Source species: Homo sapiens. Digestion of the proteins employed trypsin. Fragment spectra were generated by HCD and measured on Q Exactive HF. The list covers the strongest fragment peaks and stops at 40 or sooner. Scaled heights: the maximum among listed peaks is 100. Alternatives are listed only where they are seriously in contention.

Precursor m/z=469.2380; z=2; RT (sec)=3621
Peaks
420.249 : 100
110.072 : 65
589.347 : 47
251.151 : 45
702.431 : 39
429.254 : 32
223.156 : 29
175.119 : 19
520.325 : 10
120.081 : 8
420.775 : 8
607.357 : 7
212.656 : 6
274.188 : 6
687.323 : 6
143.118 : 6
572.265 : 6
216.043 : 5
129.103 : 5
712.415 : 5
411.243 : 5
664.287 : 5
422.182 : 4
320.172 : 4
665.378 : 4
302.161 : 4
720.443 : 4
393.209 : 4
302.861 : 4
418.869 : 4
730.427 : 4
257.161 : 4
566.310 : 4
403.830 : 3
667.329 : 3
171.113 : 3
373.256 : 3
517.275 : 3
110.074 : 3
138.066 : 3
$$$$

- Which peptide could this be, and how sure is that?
  #1 HLS[Phospho]FVVR (firm, 99%)

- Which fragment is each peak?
  175.119 [y1] | 274.188 [y2] | 373.256 [y3] | 520.325 [y4] | 687.323 [y5] | 251.151 [b2] | 664.287 [b5] | 257.161 [y2-NH3] | 589.347 [y5-H3PO4] | 702.431 [y6-H3PO4] | 320.172 [b3-H3PO4] | 566.310 [b5-H3PO4] | 665.378 [b6-H3PO4] | 223.156 [a2] | 420.249 [prec-H3PO4^2] | 110.072 [imm(H)] | 120.081 [imm(F)]

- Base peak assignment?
  m/z 420.249 = prec-H3PO4^2; the whole peptide after loss of phosphoric acid.

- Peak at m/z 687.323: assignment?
  It is y5 at m/z 687.323: the last 5 residues (SFVVR), charge 1+.

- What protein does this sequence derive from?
  Ubiquitin carboxyl-terminal hydrolase 9X (USP9X, Q93008), residues 885 to 891.